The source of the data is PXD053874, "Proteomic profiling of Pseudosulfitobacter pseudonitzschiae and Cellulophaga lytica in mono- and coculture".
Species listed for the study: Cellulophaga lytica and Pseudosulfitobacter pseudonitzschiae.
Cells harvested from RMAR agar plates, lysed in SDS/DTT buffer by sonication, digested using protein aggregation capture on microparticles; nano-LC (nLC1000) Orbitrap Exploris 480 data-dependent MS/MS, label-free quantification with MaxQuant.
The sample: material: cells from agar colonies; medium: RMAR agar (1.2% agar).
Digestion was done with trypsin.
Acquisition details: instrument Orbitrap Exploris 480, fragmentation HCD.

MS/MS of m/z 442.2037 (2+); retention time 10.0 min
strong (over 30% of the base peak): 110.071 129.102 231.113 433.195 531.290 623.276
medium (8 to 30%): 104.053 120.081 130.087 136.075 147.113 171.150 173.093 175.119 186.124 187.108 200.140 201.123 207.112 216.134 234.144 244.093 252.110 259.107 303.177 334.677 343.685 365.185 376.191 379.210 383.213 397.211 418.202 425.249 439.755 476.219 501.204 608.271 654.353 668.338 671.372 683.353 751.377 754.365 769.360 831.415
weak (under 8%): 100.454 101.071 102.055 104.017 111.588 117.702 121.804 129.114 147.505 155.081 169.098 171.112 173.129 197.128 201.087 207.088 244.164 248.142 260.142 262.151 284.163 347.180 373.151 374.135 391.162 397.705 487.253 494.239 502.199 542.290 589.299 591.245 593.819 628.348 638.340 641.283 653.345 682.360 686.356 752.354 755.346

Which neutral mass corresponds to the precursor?
Mass (neutral) 882.393 Da, computed as (m/z − 1.00728) × 2.

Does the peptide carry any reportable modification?
No, nothing to report.

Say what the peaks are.
147.113 y1, 234.144 y2, 365.185 y3, 608.271 y5, 755.346 y6, 391.162 b3, 129.102 y1-H2O, 130.087 y1-NH3, 216.134 y2-H2O, 476.219 y4-NH3, 591.245 y5-NH3, 259.107 b2-NH3, 373.151 b3-H2O, 374.135 b3-NH3, 502.199 b4-NH3, 101.071 a1, 248.142 a2, 433.195 parent-H2O^2, 104.053 Imm-M, 120.081 Imm-F

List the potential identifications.
* QFDQMSK	near certain
Likely interfering peptide: HNLKYHLDGAR/3 at m/z 441.90, with 175.119 y1, 252.110 b2, 303.177 y3, 418.202 y4, 531.290 y5, 831.415 y7